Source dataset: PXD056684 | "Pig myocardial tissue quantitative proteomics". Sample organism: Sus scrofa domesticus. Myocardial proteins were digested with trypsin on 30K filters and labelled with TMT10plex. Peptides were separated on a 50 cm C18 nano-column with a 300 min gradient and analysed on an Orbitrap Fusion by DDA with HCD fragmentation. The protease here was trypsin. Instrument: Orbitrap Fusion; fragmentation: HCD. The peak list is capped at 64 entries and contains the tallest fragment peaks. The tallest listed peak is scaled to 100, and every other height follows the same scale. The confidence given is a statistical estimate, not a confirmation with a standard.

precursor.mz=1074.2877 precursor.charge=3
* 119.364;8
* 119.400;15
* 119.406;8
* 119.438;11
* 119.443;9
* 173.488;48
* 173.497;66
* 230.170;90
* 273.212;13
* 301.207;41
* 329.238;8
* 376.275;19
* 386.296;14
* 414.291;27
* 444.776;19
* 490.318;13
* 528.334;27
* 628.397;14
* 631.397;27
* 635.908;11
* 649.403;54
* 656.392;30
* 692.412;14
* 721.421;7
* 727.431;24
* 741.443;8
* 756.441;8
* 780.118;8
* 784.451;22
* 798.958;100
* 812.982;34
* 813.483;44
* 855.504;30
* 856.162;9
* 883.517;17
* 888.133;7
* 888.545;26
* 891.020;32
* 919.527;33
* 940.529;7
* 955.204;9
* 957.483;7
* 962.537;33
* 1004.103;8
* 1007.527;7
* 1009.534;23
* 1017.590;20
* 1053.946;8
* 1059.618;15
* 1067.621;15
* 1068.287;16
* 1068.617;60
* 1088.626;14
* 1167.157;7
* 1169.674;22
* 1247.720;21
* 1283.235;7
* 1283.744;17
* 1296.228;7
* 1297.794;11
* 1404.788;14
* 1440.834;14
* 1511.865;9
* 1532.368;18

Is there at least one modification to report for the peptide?
Affirmative: a TMT 6/10/11-plex tag on the N-terminus, a TMT 6/10/11-plex tag on K9 and a TMT 6/10/11-plex tag on K26.

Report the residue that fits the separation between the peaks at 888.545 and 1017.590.
Measured gap 129.045 versus residue mass 129.043: a match to glutamate (E).

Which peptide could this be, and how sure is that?
[TMT6plex]-AINQAGVGK[TMT6plex]PSDLAGPVVAETRPGTK[TMT6plex]
Est. probability: 99%

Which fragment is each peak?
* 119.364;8 unassigned
* 119.400;15 unassigned
* 119.406;8 unassigned
* 119.438;11 unassigned
* 119.443;9 unassigned
* 173.488;48 unassigned
* 173.497;66 unassigned
* 230.170;90 whole tag
* 273.212;13 a1+
* 301.207;41 b1+
* 329.238;8 unassigned
* 376.275;19 y1+
* 386.296;14 a2+
* 414.291;27 b2+
* 444.776;19 y6++
* 490.318;13 unassigned
* 528.334;27 b3+
* 628.397;14 a4+
* 631.397;27 y4+
* 635.908;11 unassigned
* 649.403;54 b9++
* 656.392;30 b4+
* 692.412;14 y11++
* 721.421;7 unassigned
* 727.431;24 b5+
* 741.443;8 b11++
* 756.441;8 y13++
* 780.118;8 unassigned
* 784.451;22 b6+
* 798.958;100 b12++
* 812.982;34 y14++
* 813.483;44 y14++ isotope
* 855.504;30 b13++
* 856.162;9 unassigned
* 883.517;17 b7+
* 888.133;7 unassigned
* 888.545;26 y6+
* 891.020;32 b14++
* 919.527;33 b15++
* 940.529;7 unassigned
* 955.204;9 unassigned
* 957.483;7 unassigned
* 962.537;33 y17++
* 1004.103;8 unassigned
* 1007.527;7 unassigned
* 1009.534;23 unassigned
* 1017.590;20 y7+
* 1053.946;8 unassigned
* 1059.618;15 unassigned
* 1067.621;15 unassigned
* 1068.287;16 parent-H2O+++
* 1068.617;60 parent-NH3+++
* 1088.626;14 y8+
* 1167.157;7 b20++
* 1169.674;22 y19++
* 1247.720;21 y21++
* 1283.235;7 y22++
* 1283.744;17 y22++ isotope
* 1296.228;7 unassigned
* 1297.794;11 b9+
* 1404.788;14 unassigned
* 1440.834;14 y12+
* 1511.865;9 y13+
* 1532.368;18 unassigned

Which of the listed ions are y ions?
y1, y4, y6, y7, y8, y11, y12, y13, y14, y17, y19, y21 and y22.

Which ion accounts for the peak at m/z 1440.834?
The peak at m/z 1440.834 is assigned to y12+, which represents the last 12 residues (GPVVAETRPGTK), charge 1+.